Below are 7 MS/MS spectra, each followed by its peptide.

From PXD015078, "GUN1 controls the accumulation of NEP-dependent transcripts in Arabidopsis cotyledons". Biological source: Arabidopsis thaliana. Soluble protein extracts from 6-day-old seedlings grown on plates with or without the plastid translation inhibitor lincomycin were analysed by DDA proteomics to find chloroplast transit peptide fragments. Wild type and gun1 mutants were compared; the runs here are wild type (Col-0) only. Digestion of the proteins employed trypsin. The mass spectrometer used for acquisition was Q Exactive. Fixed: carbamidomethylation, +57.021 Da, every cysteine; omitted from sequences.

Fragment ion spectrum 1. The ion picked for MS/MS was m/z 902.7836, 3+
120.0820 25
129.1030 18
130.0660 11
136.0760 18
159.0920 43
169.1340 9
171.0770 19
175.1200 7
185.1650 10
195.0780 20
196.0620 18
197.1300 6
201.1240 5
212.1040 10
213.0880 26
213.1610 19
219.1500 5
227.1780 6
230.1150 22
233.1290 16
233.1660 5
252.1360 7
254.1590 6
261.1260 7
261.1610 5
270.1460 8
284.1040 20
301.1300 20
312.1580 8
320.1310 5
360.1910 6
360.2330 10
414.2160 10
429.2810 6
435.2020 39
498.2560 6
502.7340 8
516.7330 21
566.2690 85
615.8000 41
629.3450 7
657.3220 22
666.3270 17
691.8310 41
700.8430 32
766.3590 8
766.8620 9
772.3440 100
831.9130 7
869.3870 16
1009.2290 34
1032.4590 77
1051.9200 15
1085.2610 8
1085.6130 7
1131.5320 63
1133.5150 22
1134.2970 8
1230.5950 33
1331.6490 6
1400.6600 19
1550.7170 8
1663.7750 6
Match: RPASNMDPYVVTSMIAETTLLWNP
Match confidence: 90%
Runners-up: none
Precursor error: +3.6 ppm | Backbone bonds with an ion: 10 of 23
Fragment matches:
136.08	Y immonium
159.09	W immonium
201.12	internal VT
212.10	y2-H2O
213.09	y2-NH3
227.18	internal LL
230.12	y2
233.13	internal PY-CO
254.16	b2
261.13	internal PY
301.13	internal WN
320.13	internal TSM
360.19	internal PYV
414.22	internal LWN
435.20	b8^2
516.73	b9^2
566.27	b10^2
615.80	b11^2
657.32	b6
666.33	b12^2
700.84	b13-H2O^2
766.36	b14-H2O^2
766.86	b14-NH3^2
772.34	b7
831.91	b15^2
869.39	b8
1032.46	b9
1131.53	b10
1230.60	b11
1331.65	b12
1400.66	b13-H2O

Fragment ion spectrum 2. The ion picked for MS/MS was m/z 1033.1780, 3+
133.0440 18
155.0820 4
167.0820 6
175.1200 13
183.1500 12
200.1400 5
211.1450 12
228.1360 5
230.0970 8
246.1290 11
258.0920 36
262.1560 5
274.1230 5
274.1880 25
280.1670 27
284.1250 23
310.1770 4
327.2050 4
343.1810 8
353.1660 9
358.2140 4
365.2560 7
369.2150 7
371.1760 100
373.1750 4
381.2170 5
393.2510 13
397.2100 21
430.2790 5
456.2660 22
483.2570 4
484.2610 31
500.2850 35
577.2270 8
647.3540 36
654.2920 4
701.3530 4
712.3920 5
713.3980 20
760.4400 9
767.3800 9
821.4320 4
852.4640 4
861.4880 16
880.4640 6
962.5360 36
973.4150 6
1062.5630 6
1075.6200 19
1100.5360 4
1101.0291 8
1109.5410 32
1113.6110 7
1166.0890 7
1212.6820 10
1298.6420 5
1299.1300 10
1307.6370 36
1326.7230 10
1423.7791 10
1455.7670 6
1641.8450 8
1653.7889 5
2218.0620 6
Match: LPCLPGELPSYNDWENHLTTIFPEVR
Match confidence: 99%
Runners-up: none
Precursor error: +3.4 ppm | Backbone bonds with an ion: 17 of 25
Fragment matches:
133.04	C(cam) immonium
155.08	internal PG
175.12	y1
183.15	a2
211.15	b2
230.10	internal PC-CO
246.13	internal CL-CO
258.09	internal PC
274.12	internal CL
274.19	y2
284.13	internal PGE
343.18	a3
353.17	b3-H2O
358.21	internal IFP
371.18	b3
397.21	internal LPGE
456.27	a4
483.26	y4-NH3
484.26	b4
500.29	y4
577.23	internal PSYND
647.35	y5
654.29	internal PCLPGE
760.44	y6
767.38	b7
821.43	y13^2
852.46	a8
861.49	y7
880.46	b8
962.54	y8
1075.62	y9
1100.54	y18-H2O^2
1101.03	y18-NH3^2
1109.54	y18^2
1166.09	y19^2
1212.68	y10
1298.64	y22-H2O^2
1299.13	y22-NH3^2
1307.64	y22^2
1326.72	y11
1455.77	y12
1641.85	y13
2218.06	y18

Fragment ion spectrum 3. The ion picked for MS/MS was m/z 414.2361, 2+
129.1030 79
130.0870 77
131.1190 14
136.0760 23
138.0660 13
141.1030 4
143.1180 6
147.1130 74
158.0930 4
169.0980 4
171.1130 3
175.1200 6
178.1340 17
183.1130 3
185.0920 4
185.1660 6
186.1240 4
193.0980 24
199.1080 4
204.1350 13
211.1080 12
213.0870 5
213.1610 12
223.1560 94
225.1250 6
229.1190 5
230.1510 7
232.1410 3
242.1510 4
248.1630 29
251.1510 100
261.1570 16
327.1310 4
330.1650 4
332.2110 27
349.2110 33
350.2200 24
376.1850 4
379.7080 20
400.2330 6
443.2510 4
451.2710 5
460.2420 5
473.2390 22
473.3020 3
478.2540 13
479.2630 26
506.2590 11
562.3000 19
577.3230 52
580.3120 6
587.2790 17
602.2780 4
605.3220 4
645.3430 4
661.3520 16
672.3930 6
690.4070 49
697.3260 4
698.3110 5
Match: HLVETTK
Match confidence: 99%
Runners-up: none
Precursor error: +3.4 ppm | Backbone bonds with an ion: 6 of 6
Fragment matches:
129.10	y1-H2O
130.09	y1-NH3
147.11	y1
185.17	internal LV-CO
211.11	internal VE-H2O
213.16	internal LV
223.16	a2
229.12	internal VE
230.15	y2-H2O
248.16	y2
251.15	b2
330.17	internal VET
332.21	b3-H2O
349.21	y3
350.22	b3
443.25	internal LVET
451.27	a4
460.24	y4-H2O
478.25	y4
479.26	b4
562.30	b5-H2O
577.32	y5
580.31	b5
672.39	y6-H2O
690.41	y6

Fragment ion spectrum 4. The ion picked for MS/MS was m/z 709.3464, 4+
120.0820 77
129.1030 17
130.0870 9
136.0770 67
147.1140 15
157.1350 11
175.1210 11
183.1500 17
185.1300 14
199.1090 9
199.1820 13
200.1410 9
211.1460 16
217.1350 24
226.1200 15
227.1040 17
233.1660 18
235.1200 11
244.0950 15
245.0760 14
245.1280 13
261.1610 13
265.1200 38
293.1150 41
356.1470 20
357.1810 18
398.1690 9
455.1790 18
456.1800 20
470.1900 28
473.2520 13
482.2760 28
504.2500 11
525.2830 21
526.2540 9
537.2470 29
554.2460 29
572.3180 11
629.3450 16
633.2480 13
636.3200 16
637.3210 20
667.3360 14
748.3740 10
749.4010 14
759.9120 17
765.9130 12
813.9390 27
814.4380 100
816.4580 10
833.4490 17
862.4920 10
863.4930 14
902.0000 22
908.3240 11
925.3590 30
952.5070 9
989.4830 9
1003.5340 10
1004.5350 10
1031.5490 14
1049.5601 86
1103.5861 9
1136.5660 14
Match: YEYPEENPFFLENIPHSVFPTHK
Match confidence: 90%
Runners-up: none
Precursor error: +6.2 ppm | Backbone bonds with an ion: 10 of 22
Fragment matches:
120.08	F immonium
129.10	y1-H2O
130.09	y1-NH3
136.08	Y immonium
147.11	y1
183.15	internal IP-CO
199.11	internal PT
211.15	internal IP
217.14	internal PF-CO
227.10	internal PE
233.17	internal FL-CO
235.12	internal PH
244.10	internal EN
245.13	internal PF
261.16	internal FL
265.12	a2
293.12	b2
356.15	internal PEE
357.18	internal LEN
456.18	b3
470.19	internal PEEN
482.28	y4
504.25	internal FLEN
525.28	y9^2
629.35	y5
636.32	y21^4
748.37	internal PFFLEN
759.91	y13^2
833.45	y14^2
925.36	b7
952.51	y8
1003.53	y17-H2O^2
1031.55	y9-H2O
1049.56	y9

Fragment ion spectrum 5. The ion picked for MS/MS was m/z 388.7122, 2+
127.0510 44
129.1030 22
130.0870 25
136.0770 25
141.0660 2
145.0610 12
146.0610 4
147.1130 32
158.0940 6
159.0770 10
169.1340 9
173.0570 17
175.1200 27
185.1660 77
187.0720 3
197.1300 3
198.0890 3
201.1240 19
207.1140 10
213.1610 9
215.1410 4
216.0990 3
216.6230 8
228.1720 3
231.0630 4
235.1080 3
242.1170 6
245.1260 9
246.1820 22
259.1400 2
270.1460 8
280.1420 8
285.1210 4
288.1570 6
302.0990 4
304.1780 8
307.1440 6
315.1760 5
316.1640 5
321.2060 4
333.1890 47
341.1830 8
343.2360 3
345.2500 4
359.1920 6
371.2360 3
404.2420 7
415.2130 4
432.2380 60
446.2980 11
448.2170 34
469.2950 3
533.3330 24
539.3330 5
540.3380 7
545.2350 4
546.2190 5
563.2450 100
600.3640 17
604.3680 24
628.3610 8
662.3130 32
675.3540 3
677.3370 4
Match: GDASTVVK
Match confidence: 99%
Runners-up: none
Precursor error: +2.9 ppm | Backbone bonds with an ion: 6 of 7
Fragment matches:
129.10	y1-H2O
130.09	y1-NH3
145.06	a2
147.11	y1
173.06	b2
215.14	y4-NH3^2
216.10	a3
228.17	y2-H2O
246.18	y2
345.25	y3
446.30	y4
533.33	y5
604.37	y6

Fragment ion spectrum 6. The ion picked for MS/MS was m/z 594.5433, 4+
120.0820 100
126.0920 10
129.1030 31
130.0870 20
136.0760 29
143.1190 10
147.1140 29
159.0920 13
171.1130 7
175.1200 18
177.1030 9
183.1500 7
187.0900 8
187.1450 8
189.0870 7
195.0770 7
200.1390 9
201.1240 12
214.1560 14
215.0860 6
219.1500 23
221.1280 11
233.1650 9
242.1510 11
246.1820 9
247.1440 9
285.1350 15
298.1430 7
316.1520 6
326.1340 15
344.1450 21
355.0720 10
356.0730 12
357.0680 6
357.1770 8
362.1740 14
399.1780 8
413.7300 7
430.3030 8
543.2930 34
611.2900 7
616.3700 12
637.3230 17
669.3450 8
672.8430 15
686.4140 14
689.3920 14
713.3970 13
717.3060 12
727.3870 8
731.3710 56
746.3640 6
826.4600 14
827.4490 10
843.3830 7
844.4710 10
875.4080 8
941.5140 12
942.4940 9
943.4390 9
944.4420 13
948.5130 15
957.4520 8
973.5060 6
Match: NPEANKETFAGGWFHSGDIAVK
Match confidence: 90%
Runners-up: none
Precursor error: +4.2 ppm | Backbone bonds with an ion: 9 of 21
Fragment matches:
120.08	F immonium
129.10	y1-H2O
130.09	y1-NH3
147.11	y1
159.09	W immonium
195.08	b2-NH3
246.18	y2
298.14	internal PEA
357.18	internal GDIA
413.73	y8^2
430.30	y4
637.32	y12^2
672.84	y13^2
689.39	y7
746.36	y14^2
973.51	y9

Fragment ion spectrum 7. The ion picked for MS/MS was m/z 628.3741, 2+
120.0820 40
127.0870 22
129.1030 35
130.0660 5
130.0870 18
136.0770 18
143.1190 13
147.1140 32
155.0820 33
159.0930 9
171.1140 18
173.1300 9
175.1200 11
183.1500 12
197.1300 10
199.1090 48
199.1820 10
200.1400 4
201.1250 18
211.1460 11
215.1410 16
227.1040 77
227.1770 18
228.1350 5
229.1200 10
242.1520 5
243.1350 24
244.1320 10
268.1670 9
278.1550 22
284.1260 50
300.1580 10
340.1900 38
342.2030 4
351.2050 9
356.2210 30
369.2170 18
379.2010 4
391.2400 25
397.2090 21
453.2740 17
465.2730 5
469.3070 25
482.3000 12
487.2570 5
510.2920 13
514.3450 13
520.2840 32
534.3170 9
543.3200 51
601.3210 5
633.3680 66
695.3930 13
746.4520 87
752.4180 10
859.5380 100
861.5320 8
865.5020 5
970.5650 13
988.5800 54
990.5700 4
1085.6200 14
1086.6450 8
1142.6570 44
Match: IGPELIIELMK
Match confidence: 99%
Runners-up: none
Precursor error: +6.3 ppm | Backbone bonds with an ion: 10 of 10
Fragment matches:
127.09	internal GP-CO
129.10	y1-H2O
130.09	y1-NH3
143.12	a2
147.11	y1
155.08	internal GP
171.11	b2
199.11	internal PE-CO
199.18	internal LI-CO
215.14	internal EL-CO
227.10	internal PE
227.18	internal LI
243.14	internal EL
268.17	b3
278.16	y2
284.13	internal GPE
340.19	internal PEL
356.22	internal ELI
369.22	a4
379.20	b4-H2O
391.24	y3
397.21	b4
453.27	internal PELI
469.31	internal ELII
482.30	a5
510.29	b5
520.28	y4
534.32	y9-H2O^2
543.32	y9^2
633.37	y5
746.45	y6
859.54	y7
865.50	b8
970.57	y8-H2O
988.58	y8
1142.66	y10